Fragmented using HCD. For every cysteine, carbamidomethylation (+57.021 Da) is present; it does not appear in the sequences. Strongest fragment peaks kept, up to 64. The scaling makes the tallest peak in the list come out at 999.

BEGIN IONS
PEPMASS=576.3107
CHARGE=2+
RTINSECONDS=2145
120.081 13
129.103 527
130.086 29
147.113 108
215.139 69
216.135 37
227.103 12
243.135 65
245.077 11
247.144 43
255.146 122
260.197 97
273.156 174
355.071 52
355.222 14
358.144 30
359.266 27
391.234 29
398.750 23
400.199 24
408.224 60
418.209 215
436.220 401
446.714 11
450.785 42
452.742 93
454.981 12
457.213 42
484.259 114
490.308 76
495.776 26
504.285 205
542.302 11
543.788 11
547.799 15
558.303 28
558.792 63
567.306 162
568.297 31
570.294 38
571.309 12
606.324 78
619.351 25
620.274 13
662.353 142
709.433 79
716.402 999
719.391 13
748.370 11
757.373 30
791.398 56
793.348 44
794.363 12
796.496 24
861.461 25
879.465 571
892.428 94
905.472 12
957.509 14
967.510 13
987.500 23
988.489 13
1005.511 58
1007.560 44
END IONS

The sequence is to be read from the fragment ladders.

Converting the precursor at m/z 576.3107 (2+) to neutral mass gives 1150.607 Da.

The y series goes from the C-terminus, and its starting value is water plus a proton (19.018):
y1 147.113: +128.095 = K
y2 260.197: +113.084 = L/I
y3 359.266: +99.069 = V
y4 490.308: +131.042 = M
y5 619.351: +129.043 = E
y6 716.402: +97.051 = P
y7 879.465: +163.063 = Y
y8 1007.560: +128.095 = K
What remains between the final y ion and the whole peptide (MH+)? 144.05 = a gap (could be G + S, in either order)

b series, N-terminal end first, starting from the mass of a proton (1.007):
b(n) 273.156: +272.149 = residues not identified by this step
b(n) 436.220: +163.064 = Y
b(n) 892.428: +456.208 = residues not identified by this step
b(n) 1005.511: +113.083 = L/I
Difference between MH+ less water and the last b ion: 128.09 = K

What the steps support is {144.05}KYPEMVLK; they leave the rest open. Any L could be I.

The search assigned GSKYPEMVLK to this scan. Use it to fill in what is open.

GS weighs 144.053, for the gap of 144.05.
Whole peptide: calculated 1150.606 Da, measured 1150.607.

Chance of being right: 99%
Peak identities: 129.103: y1-H2O, 130.086: y1-NH3, 147.113: y1, 216.135: internal-SK, 227.103: internal-PE, 255.146: b3-H2O, 260.197: y2, 273.156: b3, 358.144: internal-PEM, 359.266: y3, 408.224: a4, 418.209: b4-H2O, 436.220: b4, 446.714: b8++, 457.213: internal-PEMV, 490.308: y4, 495.776: y8-NH3++, 504.285: y8++, 547.799: y9++, 567.306: precursor-H2O++, 570.294: internal-PEMVL, 619.351: y5, 716.402: y6, 861.461: y7-H2O, 879.465: y7, 892.428: b8, 987.500: b9-H2O, 988.489: b9-NH3, 1005.511: b9, 1007.560: y8